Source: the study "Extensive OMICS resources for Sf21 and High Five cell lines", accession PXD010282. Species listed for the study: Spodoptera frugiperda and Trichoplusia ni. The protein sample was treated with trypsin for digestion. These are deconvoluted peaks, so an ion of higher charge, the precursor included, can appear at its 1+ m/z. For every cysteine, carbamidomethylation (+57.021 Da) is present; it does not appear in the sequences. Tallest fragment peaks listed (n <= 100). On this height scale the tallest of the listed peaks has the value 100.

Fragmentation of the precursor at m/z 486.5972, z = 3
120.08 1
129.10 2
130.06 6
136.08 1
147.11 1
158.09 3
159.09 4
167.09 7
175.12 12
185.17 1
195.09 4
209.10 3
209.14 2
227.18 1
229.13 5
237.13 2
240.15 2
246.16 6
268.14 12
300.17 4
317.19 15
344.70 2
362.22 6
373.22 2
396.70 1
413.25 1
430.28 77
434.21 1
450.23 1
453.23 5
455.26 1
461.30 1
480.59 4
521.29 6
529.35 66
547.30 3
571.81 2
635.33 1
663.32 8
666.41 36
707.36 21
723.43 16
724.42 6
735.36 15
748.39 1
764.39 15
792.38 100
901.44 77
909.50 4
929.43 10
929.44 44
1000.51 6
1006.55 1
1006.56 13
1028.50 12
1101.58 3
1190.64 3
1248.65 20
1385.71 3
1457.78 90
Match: [Gln->pyro-Glu]-QRPSPWGHVIAAR, probability 99%
Formula: C66H100N22O16; Calculated mass: 1456.7688 Da; Error: +0.7 ppm; Explained intensity: 89%; Bonds covered: 11 of 12; Neutral mass: 1456.770 Da
Identified fragments: 158.09 is y1-NH3, 159.09 is immonium W, 167.09 is int(GH-CO), 175.12 is y1, 195.09 is int(GH), 209.14 is int(HV-CO), 229.13 is y2-NH3, 237.13 is int(HV), 240.15 is a2, 246.16 is y2, 268.14 is b2, 300.17 is y3-NH3, 317.19 is y3, 362.22 is y7^2, 396.70 is b7^2, 413.25 is y4-NH3, 430.28 is y4, 434.21 is b4-H2O, 455.26 is y8^2, 480.59 is prec-H2O^3, 529.35 is y5, 547.30 is y10^2, 666.41 is y6, 707.36 is a6, 723.43 is y7, 735.36 is b6, 764.39 is a7, 792.38 is b7, 901.44 is a8, 909.50 is y8, 929.44 is b8, 1000.51 is a9, 1006.56 is y9, 1028.50 is b9, 1190.64 is y11, 1457.78 is prec